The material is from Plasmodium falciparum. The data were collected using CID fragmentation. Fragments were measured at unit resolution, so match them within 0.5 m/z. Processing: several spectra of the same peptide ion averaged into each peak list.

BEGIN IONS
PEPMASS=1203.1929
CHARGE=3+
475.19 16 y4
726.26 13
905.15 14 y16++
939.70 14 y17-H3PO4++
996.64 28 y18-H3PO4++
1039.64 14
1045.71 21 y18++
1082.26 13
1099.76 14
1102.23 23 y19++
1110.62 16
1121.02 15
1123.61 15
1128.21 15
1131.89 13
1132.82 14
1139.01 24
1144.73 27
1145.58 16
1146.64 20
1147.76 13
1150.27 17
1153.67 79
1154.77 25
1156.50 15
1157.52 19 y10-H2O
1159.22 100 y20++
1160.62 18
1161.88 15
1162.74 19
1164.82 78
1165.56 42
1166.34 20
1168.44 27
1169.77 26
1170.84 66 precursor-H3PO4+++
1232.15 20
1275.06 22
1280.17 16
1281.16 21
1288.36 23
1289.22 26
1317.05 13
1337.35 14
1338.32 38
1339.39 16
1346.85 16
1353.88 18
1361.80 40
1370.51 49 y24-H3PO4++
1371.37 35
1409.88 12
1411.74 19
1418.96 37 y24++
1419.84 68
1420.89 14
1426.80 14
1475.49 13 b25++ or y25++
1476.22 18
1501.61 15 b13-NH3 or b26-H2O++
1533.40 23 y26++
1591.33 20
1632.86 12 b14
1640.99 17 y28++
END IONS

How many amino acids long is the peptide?
Peptide length = 31 residues.

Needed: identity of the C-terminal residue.
That is lysine (K).

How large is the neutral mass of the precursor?
3606.557 Da [(m/z − 1.00728) × 3].

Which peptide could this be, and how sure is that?
VNNTNDIYNNENLNS[Phospho]GDDAFKDC[Carbamidomethyl]IQAINVDK
Match confidence: 99%

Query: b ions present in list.
b14.